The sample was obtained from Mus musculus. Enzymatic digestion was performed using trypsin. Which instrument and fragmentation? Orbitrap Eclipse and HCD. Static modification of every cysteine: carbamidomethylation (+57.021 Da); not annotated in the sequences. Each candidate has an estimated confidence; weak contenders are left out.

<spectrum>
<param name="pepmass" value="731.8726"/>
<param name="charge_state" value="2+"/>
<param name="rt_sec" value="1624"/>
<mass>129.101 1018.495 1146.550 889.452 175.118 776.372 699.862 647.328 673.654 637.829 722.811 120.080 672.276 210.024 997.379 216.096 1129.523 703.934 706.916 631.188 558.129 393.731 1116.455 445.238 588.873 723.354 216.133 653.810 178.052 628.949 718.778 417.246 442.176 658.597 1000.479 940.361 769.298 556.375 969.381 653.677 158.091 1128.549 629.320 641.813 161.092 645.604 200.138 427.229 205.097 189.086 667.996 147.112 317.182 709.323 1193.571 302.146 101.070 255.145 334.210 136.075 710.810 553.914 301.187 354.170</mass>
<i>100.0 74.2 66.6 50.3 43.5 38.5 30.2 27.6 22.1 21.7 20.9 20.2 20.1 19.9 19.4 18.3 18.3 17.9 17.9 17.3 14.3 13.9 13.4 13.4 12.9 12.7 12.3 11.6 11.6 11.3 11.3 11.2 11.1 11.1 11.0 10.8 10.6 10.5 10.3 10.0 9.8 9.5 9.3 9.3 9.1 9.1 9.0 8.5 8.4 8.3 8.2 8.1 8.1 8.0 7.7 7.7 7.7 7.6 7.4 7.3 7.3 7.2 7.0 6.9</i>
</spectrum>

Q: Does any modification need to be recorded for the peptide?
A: None.

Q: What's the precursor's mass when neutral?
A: The neutral mass is 1461.731 Da, from (m/z − 1.00728) × 2.

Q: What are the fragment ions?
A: y1 (175.118), y3 (417.246), y5 (647.328), y6 (776.372), y7 (889.452), y8 (1018.495), y9 (1146.550), y10^2 (637.829), b2 (189.086), b3 (317.182), b4 (445.238), y1-NH3 (158.091), y5-H2O (629.320), y8-H2O (1000.479), y9-H2O (1128.549), y9-NH3 (1129.523), b4-H2O (427.229), a2 (161.092), parent-NH3^2 (723.354), internal SK (216.133), immonium Q (101.070)

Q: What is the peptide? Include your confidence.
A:
- TSKQELETELER, probability 99%

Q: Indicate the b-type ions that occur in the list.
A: b2, b3 and b4.

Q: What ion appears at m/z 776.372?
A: m/z 776.372 corresponds to y6, i.e. the last 6 residues (ETELER), charge 1+.

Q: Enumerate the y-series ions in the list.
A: y1, y3, y5, y6, y7, y8, y9 and y10.